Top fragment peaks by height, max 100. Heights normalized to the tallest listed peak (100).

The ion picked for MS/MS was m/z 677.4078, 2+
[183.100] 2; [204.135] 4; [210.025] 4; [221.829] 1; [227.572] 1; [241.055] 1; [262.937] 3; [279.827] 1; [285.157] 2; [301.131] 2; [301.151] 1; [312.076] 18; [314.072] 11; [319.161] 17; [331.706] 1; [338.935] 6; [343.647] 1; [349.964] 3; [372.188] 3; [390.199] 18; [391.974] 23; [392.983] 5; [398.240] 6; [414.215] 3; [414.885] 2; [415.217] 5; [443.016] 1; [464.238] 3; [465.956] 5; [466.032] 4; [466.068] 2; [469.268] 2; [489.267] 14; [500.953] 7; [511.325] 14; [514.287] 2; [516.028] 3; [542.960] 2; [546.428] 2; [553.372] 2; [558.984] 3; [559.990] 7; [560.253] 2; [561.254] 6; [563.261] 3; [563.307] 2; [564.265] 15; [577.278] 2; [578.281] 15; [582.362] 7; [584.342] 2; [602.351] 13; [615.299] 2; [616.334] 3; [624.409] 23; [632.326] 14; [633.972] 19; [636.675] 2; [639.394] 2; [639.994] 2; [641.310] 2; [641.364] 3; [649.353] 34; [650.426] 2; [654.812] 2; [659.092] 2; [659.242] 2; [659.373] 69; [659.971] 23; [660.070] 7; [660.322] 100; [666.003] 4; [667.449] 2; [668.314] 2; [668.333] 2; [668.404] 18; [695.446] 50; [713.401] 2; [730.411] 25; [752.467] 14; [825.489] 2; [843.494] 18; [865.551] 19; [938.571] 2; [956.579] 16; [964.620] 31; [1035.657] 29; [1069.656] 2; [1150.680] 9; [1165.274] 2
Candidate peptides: {"AAAALILAGLVADGK": "99%"}
Modified residues: none | Precursor error: -1.3 ppm | Explained intensity: 50% | Species: Staphylococcus aureus | Measured neutral mass: 1352.801 Da | Stretches of unproven order: G14-K15
Explained peaks: 204.135 y2; 319.161 y3; 390.199 y4; 489.267 y5; 602.351 y6; 659.373 y7; 730.411 y8; 843.494 y9; 956.579 y10; 1069.656 y11; 285.157 b4; 398.240 b5; 511.325 b6; 624.409 b7; 695.446 b8; 752.467 b9; 865.551 b10; 964.620 b11; 1035.657 b12; 1150.680 b13; 301.151 y3-H2O; 372.188 y4-H2O; 584.342 y6-H2O; 641.364 y7-H2O; 825.489 y9-H2O; 938.571 y10-H2O; 667.449 a8; 668.404 prec-H2O++

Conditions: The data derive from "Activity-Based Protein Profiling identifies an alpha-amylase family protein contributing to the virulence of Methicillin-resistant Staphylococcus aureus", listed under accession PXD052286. Material from Staphylococcus aureus was analysed. Conditions of this sample: strain: USA300 JE2; material: cells; medium: tryptic soy agar with 100 mM MgCl2; time: 24 h growth; extract: streptavidin enrichment of probe-labelled proteins. The digest was prepared with trypsin. Fragmentation: CID; instrument: LTQ Orbitrap.